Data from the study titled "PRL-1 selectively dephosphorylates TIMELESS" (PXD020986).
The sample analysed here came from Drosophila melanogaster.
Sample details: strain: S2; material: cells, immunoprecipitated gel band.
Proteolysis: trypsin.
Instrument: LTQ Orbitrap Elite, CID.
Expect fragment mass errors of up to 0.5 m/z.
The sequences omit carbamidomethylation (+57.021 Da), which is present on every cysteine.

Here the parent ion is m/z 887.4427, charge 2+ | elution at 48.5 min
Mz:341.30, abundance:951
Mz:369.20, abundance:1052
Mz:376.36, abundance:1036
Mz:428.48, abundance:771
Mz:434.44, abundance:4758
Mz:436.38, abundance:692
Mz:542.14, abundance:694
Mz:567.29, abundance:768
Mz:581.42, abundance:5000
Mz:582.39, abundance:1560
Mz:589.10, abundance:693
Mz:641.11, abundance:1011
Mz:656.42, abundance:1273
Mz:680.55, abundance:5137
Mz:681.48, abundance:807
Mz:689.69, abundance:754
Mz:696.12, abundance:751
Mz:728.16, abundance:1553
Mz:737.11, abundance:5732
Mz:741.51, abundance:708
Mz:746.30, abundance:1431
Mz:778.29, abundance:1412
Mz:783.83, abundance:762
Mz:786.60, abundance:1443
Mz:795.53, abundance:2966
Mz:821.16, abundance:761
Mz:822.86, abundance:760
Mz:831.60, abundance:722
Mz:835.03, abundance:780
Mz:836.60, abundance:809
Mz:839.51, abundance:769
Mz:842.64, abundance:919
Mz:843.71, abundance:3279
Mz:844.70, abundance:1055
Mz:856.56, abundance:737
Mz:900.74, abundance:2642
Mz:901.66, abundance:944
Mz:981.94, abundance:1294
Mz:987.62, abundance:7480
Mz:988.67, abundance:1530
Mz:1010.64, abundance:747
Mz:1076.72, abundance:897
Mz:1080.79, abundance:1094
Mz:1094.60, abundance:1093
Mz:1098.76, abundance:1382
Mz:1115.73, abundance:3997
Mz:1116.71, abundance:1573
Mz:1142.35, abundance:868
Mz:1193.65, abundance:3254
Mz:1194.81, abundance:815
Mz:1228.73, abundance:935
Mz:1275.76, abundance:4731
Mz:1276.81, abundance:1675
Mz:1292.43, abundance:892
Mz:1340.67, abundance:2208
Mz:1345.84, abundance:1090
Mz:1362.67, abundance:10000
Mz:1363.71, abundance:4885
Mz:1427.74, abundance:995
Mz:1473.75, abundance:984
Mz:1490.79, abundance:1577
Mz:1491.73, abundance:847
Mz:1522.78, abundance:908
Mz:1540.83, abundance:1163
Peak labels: 434.44 is y4+ | 581.42 is y5+ | 680.55 is y6+ | 843.71 is y7+ | 900.74 is y8+ | 987.62 is y9+ | 1115.73 is y10+ | 1275.76 is y11+ | 1362.67 is y12+ | 1490.79 is y13+ | 746.30 is y13++ | 795.53 is y14++ | 1094.60 is b10+ | 1193.65 is b11+ | 1340.67 is b12+ | 1427.74 is b13+ | 1540.83 is b14+ | 1098.76 is y10-NH3+ | 1473.75 is y13-NH3+ | 737.11 is y13-H2O++ | 786.60 is y14-H2O++ | 856.56 is b8-H2O+ | 1522.78 is b14-H2O+ | 582.39 is y5+ iso1 | 681.48 is y6+ iso1 | 844.70 is y7+ iso1 | 901.66 is y8+ iso1 | 988.67 is y9+ iso1 | 1116.71 is y10+ iso1 | 1194.81 is b11+ iso1 | 1276.81 is y11+ iso1 | 1363.71 is y12+ iso1 | 1491.73 is y13+ iso1
Sequences that fit:
- LAVQSCQSGYVFSISK, 0.99
Modifications: only the fixed ones; Formula: C78H124N20O25S; Calculated mass: 1772.8767 Da; Error: -3.3 ppm; Matched intensity: 76%; Measured neutral mass: 1772.871 Da; Order not shown by the fragments: L1-A2, S15-K16